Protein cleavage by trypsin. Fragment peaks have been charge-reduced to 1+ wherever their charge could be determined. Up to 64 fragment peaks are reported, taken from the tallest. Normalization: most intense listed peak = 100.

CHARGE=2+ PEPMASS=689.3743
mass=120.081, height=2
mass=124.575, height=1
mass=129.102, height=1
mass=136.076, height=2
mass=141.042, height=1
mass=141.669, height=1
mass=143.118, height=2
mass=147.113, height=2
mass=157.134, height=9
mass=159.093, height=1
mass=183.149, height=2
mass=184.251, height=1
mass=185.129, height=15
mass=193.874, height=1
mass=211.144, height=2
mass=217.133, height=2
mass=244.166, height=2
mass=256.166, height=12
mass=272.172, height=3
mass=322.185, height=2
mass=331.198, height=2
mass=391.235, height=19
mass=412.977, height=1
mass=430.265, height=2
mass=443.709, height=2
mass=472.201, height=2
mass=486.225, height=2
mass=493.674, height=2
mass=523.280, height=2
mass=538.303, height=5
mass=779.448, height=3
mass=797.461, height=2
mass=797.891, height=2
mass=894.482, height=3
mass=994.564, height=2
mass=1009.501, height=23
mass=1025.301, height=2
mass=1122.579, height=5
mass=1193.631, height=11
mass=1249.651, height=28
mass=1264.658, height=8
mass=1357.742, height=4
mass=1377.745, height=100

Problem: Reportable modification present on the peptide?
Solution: Yes, it is modified: deamidation on N6.

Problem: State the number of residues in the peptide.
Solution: It contains 13 residues.

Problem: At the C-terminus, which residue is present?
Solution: Lysine [K].

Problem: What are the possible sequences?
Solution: IAAIDN[Deamidated]GLAFPFK (0.99)

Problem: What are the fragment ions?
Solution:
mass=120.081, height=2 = immonium F
mass=124.575, height=1 = unassigned
mass=129.102, height=1 = y1-H2O
mass=136.076, height=2 = unassigned
mass=141.042, height=1 = unassigned
mass=141.669, height=1 = unassigned
mass=143.118, height=2 = unassigned
mass=147.113, height=2 = y1
mass=157.134, height=9 = a2
mass=159.093, height=1 = unassigned
mass=183.149, height=2 = unassigned
mass=184.251, height=1 = unassigned
mass=185.129, height=15 = b2
mass=193.874, height=1 = unassigned
mass=211.144, height=2 = unassigned
mass=217.133, height=2 = unassigned
mass=244.166, height=2 = unassigned
mass=256.166, height=12 = b3
mass=272.172, height=3 = unassigned
mass=322.185, height=2 = unassigned
mass=331.198, height=2 = unassigned
mass=391.235, height=19 = y3
mass=412.977, height=1 = unassigned
mass=430.265, height=2 = unassigned
mass=443.709, height=2 = unassigned
mass=472.201, height=2 = unassigned
mass=486.225, height=2 = unassigned
mass=493.674, height=2 = unassigned
mass=523.280, height=2 = unassigned
mass=538.303, height=5 = y4
mass=779.448, height=3 = y7
mass=797.461, height=2 = unassigned
mass=797.891, height=2 = unassigned
mass=894.482, height=3 = y8
mass=994.564, height=2 = unassigned
mass=1009.501, height=23 = y9
mass=1025.301, height=2 = unassigned
mass=1122.579, height=5 = y10
mass=1193.631, height=11 = y11
mass=1249.651, height=28 = unassigned
mass=1264.658, height=8 = y12
mass=1357.742, height=4 = unassigned
mass=1377.745, height=100 = prec

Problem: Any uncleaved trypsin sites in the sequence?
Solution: There are none.